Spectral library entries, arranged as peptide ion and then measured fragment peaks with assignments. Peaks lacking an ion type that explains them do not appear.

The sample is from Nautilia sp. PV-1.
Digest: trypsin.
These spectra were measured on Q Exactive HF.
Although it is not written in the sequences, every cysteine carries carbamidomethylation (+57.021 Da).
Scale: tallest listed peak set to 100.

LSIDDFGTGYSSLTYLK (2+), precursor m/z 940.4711
120.081	20	imm F
129.102	19	y(1)-H2O
130.086	13	y(1)-NH3
136.076	55	imm Y
147.113	36	y(1)
183.113	17	b(2)-H2O
201.123	53	b(2)
260.197	14	y(2)
344.144	22	internal IDD
423.258	13	y(3)
431.178	13	internal SIDD
524.306	21	y(4)
811.458	18	y(7)
974.518	22	y(8)
1031.538	51	y(9)
1132.586	17	y(10)
1189.613	100	y(11)
1566.732	37	y(14)
Confidence: high

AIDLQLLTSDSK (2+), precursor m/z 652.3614
129.102	46	y(1)-H2O
130.086	17	y(1)-NH3
147.113	41	y(1)
157.133	100	a(2)
185.129	39	b(2)
201.123	23	internal ID-CO
215.139	16	internal LT
229.118	26	internal ID
234.145	33	y(2)
300.155	76	b(3)
357.177	29	internal DLQ
436.203	20	y(4)
470.261	17	internal IDLQ
537.250	45	y(5)
650.335	41	y(6)
763.419	59	y(7)
874.455	24	y(8)-NH3
891.476	29	y(8)
1004.558	19	y(9)
1119.591	61	y(10)
Confidence: high

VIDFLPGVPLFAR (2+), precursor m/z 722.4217
120.081	6	imm F
175.119	3	y(1)
185.165	12	a(2)
213.159	7	b(2)
235.107	3	internal DF-CO
261.158	2	internal FL
263.102	8	internal DF
328.186	20	b(3)
376.185	15	internal IDF
447.259	6	a(4)
475.253	13	b(4)
586.335	2	y(5)-NH3
603.358	7	y(5)
759.446	2	y(7)
856.502	100	y(8)
969.581	3	y(9)
1116.651	6	y(10)
1231.676	7	y(11)
Confidence: high

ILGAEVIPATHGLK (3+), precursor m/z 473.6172
101.071	3	internal GA-CO
102.055	4	imm E
129.066	11	internal GA
147.113	3	y(1)
171.112	3	internal LG
199.180	35	a(2)
201.087	4	internal AE
227.175	10	b(2)
229.118	7	internal EV
242.149	4	internal LGA
258.108	27	internal GAE
284.196	3	b(3)
300.156	5	internal AEV
317.218	4	y(3)
357.176	24	internal GAEV
362.210	22	y(7)++
371.192	11	internal LGAE
407.203	6	internal PATH
454.276	8	y(4)
456.282	3	a(5)
464.224	5	internal PATHG
484.275	6	b(5)
577.308	11	internal PATHGL
583.344	5	b(6)
626.361	10	y(6)
705.404	5	y(7)-H2O
723.413	100	y(7)
836.498	17	y(8)
935.565	4	y(9)
Confidence: high

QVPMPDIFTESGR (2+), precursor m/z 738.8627
120.081	17	imm F
175.119	8	y(1)
200.139	60	a(2)
201.105	25	internal PM-CO
210.123	7	b(2)-H2O
213.086	6	internal PD
228.134	23	b(2)
229.100	13	internal PM
308.159	5	b(3)-NH3
319.171	4	y(3)
326.170	5	internal PDI
511.250	29	y(9)++
696.328	19	y(6)
729.851	5	parent-H2O++
809.411	25	y(7)
924.436	6	y(8)
1021.492	100	y(9)
1152.533	5	y(10)
1249.585	94	y(11)
Confidence: high